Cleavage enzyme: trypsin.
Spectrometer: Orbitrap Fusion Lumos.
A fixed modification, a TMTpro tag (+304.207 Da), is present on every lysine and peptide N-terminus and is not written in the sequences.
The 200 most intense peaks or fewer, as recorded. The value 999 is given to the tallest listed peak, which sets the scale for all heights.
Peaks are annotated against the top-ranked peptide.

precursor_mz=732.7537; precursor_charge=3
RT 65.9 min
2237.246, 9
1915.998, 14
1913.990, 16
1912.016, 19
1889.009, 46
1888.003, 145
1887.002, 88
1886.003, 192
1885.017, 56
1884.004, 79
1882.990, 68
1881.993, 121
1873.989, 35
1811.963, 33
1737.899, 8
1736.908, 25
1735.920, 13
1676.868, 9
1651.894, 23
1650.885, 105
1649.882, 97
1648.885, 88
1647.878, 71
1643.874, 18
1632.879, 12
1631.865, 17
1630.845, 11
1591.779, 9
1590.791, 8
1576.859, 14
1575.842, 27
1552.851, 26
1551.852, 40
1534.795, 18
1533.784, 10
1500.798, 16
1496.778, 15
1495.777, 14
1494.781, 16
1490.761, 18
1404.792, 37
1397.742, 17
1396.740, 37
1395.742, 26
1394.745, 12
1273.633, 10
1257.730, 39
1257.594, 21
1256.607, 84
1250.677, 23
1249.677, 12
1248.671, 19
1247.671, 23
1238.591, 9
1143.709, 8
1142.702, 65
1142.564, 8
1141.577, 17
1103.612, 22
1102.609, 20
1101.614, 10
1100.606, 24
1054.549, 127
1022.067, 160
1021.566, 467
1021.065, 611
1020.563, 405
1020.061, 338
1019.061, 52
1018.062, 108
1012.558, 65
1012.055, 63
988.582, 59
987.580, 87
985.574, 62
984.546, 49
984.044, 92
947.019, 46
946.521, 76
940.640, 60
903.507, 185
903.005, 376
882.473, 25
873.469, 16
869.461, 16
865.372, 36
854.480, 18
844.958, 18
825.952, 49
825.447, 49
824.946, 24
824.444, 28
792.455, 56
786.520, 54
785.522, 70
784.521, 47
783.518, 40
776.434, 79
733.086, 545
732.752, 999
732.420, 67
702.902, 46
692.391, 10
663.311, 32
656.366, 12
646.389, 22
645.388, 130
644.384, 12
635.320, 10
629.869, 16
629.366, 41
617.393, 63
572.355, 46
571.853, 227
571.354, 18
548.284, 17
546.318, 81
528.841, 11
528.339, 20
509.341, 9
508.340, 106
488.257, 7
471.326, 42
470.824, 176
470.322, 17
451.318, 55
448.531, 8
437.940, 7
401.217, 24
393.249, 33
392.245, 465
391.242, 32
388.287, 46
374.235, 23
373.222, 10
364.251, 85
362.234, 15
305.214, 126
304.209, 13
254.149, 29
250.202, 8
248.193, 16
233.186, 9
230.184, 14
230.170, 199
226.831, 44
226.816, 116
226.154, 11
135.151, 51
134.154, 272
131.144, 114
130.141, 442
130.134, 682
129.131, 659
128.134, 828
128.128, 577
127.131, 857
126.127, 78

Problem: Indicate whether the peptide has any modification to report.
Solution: No modifications to list.

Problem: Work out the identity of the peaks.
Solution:
- y1 +K, 451.318
- y2 +G, 508.340
- y3 +K, 940.640
- y3^2+, 470.824
- y4^2+ +D, 528.339
- y5 +S, 1142.702
- y5^2+, 571.853
- y6 +D, 1257.730
- y6^2+, 629.366
- y7 +F, 1404.792
- y7^2+, 702.902
- y8 +F, 1551.852
- y8^2+, 776.434
- y10^2+ +GV, 854.480
- y11^2+ +P, 903.005
- b1 +S, 392.245
- b3 +PG, 546.318
- b4 +V, 645.388
- b5 +F, 792.455
- b7 +FD, 1054.549
- b8 +S, 1141.577
- b9 +D, 1256.607
- b10^2+ +K, 844.958
- b11^2+ +G, 873.469
- b9-H2O, 1238.591
- a1, 364.251
- a4, 617.393
- p^3+, 732.752
- int PGV, 254.149
- int PGVF, 401.217
- int PGVFF, 548.284
- int PGVFFD, 663.311
- int SDKG, 692.391
- intact tag, 305.214
- reporter, 126.127
- reporter, 127.131
- reporter, 128.128
- reporter, 128.134
- reporter, 129.131
- reporter, 130.134
- reporter, 130.141
- reporter, 131.144
- reporter, 134.154
- reporter, 135.151
- b1 M+1, 393.249
- y3^2+ M+1, 471.326
- y2 M+1, 509.341
- y4^2+ M+1, 528.841
- y5^2+ M+1, 572.355
- y6^2+ M+1, 629.869
- b4 M+1, 646.389
- p^3+ M+1, 733.086
- y11^2+ M+1, 903.507
- y5 M+1, 1143.709
- y8 M+1, 1552.851

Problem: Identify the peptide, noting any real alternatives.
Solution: SPGVFFDSDKGK
Assignment confidence: almost certain, 99%